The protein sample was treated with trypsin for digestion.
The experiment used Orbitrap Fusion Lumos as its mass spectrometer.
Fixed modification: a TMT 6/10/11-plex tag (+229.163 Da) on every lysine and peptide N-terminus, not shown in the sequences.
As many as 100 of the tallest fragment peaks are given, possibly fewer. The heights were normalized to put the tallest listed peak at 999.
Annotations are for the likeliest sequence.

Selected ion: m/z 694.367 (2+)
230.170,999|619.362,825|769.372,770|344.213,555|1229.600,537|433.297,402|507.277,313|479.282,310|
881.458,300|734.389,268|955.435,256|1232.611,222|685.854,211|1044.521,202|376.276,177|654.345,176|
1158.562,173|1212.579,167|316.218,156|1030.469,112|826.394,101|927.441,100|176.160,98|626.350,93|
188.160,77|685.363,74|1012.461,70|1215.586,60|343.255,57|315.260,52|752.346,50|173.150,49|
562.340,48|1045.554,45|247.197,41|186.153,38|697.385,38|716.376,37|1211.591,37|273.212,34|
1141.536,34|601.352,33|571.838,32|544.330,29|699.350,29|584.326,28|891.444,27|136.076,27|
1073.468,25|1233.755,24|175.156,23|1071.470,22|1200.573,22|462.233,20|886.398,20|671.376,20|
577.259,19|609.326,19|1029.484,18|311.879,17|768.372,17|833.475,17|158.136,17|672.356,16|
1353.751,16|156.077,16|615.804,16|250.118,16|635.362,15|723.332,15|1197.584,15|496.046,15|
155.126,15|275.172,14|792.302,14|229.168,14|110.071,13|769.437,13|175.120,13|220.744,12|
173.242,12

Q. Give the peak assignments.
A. 376.276 (y1), 433.297 (y2), 562.340 (y3), 619.362 (y4), 734.389 (y5), 881.458 (y6), 1044.521 (y7), 344.213 (b1), 507.277 (b2), 654.345 (b3), 769.372 (b4), 826.394 (b5), 955.435 (b6), 1012.461 (b7), 544.330 (y3-H2O), 601.352 (y4-H2O), 716.376 (y5-H2O), 752.346 (b4-NH3), 316.218 (a1), 479.282 (a2), 626.350 (a3), 927.441 (a6), 685.363 (precursor-H2O²⁺), 685.854 (precursor-NH3²⁺), 136.076 (imm Y), 230.170 (intact tag)

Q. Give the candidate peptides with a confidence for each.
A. NYFDGEGK (99%)

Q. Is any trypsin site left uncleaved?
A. Missed sites: 0.

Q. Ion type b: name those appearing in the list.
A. b1, b2, b3, b4, b5, b6 and b7.

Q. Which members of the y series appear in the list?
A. y1, y2, y3, y4, y5, y6 and y7.